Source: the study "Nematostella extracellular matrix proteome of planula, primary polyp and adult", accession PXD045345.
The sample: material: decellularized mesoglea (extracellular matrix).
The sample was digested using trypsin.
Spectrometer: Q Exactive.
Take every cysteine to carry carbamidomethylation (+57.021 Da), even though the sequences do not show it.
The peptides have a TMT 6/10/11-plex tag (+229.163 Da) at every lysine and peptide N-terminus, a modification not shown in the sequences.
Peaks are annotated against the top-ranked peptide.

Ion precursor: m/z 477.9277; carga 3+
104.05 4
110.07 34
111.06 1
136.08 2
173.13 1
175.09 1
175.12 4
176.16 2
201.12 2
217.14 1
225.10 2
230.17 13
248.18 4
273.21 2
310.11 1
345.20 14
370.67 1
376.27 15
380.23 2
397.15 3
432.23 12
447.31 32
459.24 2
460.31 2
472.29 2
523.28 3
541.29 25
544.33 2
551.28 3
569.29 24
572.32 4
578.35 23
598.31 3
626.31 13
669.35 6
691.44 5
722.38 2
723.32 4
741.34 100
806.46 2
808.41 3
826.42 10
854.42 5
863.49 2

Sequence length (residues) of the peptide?
Residues: 9.

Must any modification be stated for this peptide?
Yes, it carries deamidation on N1.

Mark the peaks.
b5 = 741.34, imm. H = 110.07, y2 = 447.31, a3 = 541.29, b3 = 569.29, y3 = 578.35, y1 = 376.27, b1 = 345.20, b4 = 626.31, cleaved tag = 230.17, b2 = 432.23, a6 = 826.42, b6 = 854.42, y4 = 691.44, b5-18 = 723.32, imm. M = 104.05, a4 = 598.31, b3-18 = 551.28, SHGD internal = 397.15, SH internal = 225.10, y6 = 863.49, y5 = 806.46, HGD internal = 310.11

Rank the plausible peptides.
N[+0.9840]SHGDIMAK
Confidence: confident

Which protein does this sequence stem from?
carbonic anhydrase (NEMVEDRAFT_v1g107048, A7S762), residues 217 to 225.